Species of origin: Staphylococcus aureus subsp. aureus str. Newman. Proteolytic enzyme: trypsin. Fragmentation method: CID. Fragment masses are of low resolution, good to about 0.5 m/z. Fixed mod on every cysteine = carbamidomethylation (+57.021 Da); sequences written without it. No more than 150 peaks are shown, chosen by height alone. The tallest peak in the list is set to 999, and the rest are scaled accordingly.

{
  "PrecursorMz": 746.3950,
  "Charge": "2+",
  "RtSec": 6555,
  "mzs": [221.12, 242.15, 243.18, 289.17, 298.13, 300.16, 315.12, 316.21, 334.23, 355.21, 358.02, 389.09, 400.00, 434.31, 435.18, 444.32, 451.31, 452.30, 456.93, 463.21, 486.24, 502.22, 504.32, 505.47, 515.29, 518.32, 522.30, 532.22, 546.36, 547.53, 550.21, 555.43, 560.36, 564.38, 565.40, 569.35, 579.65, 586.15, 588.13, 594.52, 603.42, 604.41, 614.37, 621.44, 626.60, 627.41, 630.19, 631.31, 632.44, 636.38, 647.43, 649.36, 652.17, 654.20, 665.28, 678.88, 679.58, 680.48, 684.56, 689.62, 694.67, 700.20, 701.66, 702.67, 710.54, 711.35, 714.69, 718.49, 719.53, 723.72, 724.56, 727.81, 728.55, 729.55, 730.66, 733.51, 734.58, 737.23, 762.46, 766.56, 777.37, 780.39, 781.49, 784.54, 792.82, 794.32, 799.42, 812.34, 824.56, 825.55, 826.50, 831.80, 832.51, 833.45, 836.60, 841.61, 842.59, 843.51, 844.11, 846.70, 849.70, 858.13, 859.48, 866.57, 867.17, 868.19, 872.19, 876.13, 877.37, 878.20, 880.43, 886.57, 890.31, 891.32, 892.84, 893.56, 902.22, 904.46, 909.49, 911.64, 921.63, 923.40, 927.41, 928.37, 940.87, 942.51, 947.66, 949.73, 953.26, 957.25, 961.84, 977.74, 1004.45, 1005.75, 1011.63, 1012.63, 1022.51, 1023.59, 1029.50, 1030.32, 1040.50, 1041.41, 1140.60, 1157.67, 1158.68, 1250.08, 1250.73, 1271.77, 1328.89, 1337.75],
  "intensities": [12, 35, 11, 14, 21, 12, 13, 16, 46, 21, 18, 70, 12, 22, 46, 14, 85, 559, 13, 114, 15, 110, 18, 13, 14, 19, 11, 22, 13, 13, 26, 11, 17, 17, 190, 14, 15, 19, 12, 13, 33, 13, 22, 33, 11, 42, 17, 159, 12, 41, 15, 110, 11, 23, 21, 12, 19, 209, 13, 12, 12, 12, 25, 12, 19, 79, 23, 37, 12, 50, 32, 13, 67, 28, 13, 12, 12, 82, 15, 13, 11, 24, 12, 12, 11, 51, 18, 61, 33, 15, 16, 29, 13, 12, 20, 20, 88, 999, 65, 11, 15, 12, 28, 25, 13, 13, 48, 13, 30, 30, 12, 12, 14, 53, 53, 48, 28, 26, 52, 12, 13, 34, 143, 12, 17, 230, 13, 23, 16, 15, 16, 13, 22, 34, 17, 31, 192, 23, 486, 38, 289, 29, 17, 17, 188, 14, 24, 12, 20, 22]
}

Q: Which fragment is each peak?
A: 242.15 y(2); 355.21 y(3); 452.30 y(4); 565.40 y(5); 680.48 y(6); 843.51 y(7); 942.51 y(8); 1029.50 y(9); 1158.68 y(10); 636.38 y(11)^2+; 334.23 b(3); 463.21 b(4); 550.21 b(5); 649.36 b(6); 812.34 b(7); 927.41 b(8); 1040.50 b(9); 1250.73 b(11); 1337.75 b(12); 434.31 y(4)-18; 532.22 b(5)-18; 631.31 b(6)-18; 794.32 b(7)-18; 909.49 b(8)-18; 1022.51 b(9)-18; 737.23 parent-18^2+; 632.44 b(6)-18 isotope; 928.37 b(8) isotope; 1023.59 b(9)-18 isotope; 1030.32 y(9) isotope; 1041.41 b(9) isotope

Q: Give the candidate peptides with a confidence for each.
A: YGLESVYDIPLSK(+8) [almost certain, 99%]